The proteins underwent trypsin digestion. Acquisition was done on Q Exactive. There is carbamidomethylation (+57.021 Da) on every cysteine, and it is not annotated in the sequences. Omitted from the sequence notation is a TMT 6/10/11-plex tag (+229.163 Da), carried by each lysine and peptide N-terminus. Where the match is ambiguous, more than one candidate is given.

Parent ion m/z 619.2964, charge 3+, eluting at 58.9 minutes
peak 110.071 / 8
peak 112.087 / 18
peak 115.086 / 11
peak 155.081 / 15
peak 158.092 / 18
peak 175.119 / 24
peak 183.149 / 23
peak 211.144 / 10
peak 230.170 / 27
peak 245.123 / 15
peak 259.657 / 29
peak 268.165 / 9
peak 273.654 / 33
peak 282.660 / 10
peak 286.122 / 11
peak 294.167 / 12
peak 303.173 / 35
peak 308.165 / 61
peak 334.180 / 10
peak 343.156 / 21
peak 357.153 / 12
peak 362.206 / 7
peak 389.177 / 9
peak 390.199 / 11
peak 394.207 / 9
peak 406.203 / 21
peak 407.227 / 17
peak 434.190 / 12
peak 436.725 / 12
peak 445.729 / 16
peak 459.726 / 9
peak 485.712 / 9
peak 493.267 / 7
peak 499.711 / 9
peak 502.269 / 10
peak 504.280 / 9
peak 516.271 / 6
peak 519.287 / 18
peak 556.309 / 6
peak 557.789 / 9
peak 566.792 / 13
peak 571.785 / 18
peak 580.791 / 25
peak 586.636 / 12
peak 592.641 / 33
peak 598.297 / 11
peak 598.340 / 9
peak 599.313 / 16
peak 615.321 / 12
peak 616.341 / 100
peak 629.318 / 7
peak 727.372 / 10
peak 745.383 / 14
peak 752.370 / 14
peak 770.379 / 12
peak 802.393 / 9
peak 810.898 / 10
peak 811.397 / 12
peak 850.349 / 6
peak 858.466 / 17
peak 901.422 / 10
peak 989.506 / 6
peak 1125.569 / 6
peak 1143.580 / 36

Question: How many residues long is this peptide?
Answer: Length: 14 residues.

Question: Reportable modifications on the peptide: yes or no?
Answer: Yes, list phosphorylation on S3.

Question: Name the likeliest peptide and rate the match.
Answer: CRS[+79.9663]PGMLEPLGSSR - confident, 99%

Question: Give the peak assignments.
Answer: 175.119 = y1, 406.203 = y4, 519.287 = y5, 616.341 = y6, 745.383 = y7, 858.466 = y8, 989.506 = y9, 1143.580 = y11, 390.199 = b1, 273.654 = b2^2+, 357.153 = b3^2+, 434.190 = b5^2+, 499.711 = b6^2+, 158.092 = y1-17, 245.123 = y2-17, 389.177 = y4-17, 599.313 = y6-17, 727.372 = y7-18, 1125.569 = y11-18, 615.321 = b3-98, 308.165 = b3-98^2+, 850.349 = b5-17, 571.785 = b8-98^2+, 362.206 = a1, 586.636 = precursor-98^3+, 155.081 = internal PG, 183.149 = internal PL-28, 211.144 = internal PL, 268.165 = internal PLG, 286.122 = internal PGM, 112.087 = imm R-17, 230.170 = whole tag

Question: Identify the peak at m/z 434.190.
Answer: The ion b5^2+ accounts for m/z 434.190: the first 5 residues (CRSPG), charge 2+.